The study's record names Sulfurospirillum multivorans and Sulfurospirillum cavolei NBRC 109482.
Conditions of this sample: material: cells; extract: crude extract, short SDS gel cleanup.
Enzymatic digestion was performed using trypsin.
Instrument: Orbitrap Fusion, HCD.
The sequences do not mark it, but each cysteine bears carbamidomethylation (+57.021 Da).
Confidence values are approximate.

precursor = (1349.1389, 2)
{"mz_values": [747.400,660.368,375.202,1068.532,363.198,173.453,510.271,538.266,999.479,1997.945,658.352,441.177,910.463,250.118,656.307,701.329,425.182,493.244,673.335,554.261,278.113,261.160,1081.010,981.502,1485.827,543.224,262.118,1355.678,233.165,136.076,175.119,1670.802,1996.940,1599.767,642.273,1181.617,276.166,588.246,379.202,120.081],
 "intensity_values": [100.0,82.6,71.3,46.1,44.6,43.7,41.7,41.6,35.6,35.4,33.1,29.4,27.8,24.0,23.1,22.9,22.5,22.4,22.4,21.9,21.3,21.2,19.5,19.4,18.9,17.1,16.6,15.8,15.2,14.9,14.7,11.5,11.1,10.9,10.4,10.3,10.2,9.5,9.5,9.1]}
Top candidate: unidentified
Neutral mass: 2696.263 Da